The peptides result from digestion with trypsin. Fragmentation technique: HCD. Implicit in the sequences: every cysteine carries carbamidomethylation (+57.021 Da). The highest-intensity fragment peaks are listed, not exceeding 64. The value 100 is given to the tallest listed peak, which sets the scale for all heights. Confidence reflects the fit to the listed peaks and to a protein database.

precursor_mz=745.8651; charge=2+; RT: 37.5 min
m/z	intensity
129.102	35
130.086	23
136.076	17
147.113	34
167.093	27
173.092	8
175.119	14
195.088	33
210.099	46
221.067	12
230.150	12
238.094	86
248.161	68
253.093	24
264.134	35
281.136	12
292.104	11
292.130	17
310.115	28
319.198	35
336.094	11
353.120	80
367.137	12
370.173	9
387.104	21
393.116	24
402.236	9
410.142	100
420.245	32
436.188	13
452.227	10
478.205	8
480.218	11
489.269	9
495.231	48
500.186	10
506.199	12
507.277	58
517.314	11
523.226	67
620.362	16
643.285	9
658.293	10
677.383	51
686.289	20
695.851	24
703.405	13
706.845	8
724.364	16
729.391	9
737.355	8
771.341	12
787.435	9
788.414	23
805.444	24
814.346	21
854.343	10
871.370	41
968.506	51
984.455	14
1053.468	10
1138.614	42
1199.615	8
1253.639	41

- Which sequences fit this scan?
  - (carb)-GHDGLYQGLSTATK	almost certain

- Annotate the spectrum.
  147.113: y1, 248.161: y2, 319.198: y3, 420.245: y4, 507.277: y5, 620.362: y6, 677.383: y7, 805.444: y8, 968.506: y9, 1138.614: y11, 1253.639: y12, 695.851: y13^2+, 238.094: b2, 353.120: b3, 410.142: b4, 523.226: b5, 686.289: b6, 814.346: b7, 871.370: b8, 436.188: b8^2+, 984.455: b9, 129.102: y1-H2O, 130.086: y1-NH3, 230.150: y2-H2O, 402.236: y4-H2O, 489.269: y5-H2O, 787.435: y8-H2O, 788.414: y8-NH3, 854.343: b8-NH3, 1053.468: b10-H2O, 210.099: a2, 495.231: a5, 658.293: a6, 737.355: precursor-NH3^2+, 173.092: TA internal, 253.093: HD internal, 264.134: YQ-CO internal, 292.130: YQ internal, 310.115: HDG internal, 136.076: imm(Y)

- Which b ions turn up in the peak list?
  b2, b3, b4, b5, b6, b7, b8 and b9.

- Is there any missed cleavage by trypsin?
  No missed sites.

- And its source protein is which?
  T-cell surface glycoprotein CD3 zeta chain (CD247, P20963), residues 137 to 150.

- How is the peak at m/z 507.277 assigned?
  The signal at m/z 507.277 corresponds to y5, namely the last 5 residues (STATK), charge 1+.